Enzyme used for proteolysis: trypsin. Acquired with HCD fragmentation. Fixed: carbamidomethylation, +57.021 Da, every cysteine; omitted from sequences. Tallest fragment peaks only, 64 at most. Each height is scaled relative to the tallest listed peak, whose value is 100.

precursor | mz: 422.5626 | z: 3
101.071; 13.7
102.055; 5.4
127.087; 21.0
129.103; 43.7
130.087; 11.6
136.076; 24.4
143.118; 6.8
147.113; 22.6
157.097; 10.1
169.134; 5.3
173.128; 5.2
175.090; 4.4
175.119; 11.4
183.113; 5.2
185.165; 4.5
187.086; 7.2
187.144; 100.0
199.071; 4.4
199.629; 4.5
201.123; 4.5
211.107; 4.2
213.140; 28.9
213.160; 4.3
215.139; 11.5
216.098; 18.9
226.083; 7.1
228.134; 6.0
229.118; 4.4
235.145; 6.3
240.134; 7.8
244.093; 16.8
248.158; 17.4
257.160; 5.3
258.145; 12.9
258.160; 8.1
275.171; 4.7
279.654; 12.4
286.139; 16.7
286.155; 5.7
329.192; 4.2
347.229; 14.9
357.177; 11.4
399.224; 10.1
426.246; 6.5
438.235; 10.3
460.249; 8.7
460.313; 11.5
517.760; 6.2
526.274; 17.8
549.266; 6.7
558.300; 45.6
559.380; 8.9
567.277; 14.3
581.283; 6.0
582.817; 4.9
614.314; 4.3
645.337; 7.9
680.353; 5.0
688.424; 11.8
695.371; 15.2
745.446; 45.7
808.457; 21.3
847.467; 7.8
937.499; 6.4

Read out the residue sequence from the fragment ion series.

Precursor neutral mass is 1264.666 Da (m/z 422.5626, charge state 3+).

y series, read from the C-terminus, beginning at water plus a proton (19.018):
y1 147.113: +128.095 = K
y2 275.171: +128.058 = Q
y3 438.235: +163.064 = Y
y4 567.277: +129.042 = E
y5 695.371: +128.094 = K
y6 808.457: +113.086 = L/I
y7 937.499: +129.042 = E
Last y ion to whole peptide (MH+): 328.17 = a gap, not read here

These singly charged ions give only part of the sequence: (328.17 Da)ELKEYQK. I and L are not distinguished.

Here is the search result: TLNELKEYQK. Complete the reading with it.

TLN weighs 328.175, for the gap of 328.17.
The whole peptide comes to 1264.666 Da, against 1264.666 measured.

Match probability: 99%
Peak assignments:
imm(Q) 101.07
imm(E) 102.06
y1-H2O 129.10
y1-NH3 130.09
imm(Y) 136.08
y1 147.11
a2 187.14
y3-NH3 2+ 211.11
b2 215.14
y2-H2O 257.16
y2-NH3 258.15
y2 275.17
internal-LNE 357.18
y3 438.24
y7-H2O 2+ 460.25
y8-NH3 2+ 517.76
y8 2+ 526.27
y4-H2O 549.27
y4 567.28
y9 2+ 582.82
y5 695.37
y6 808.46
y7 937.50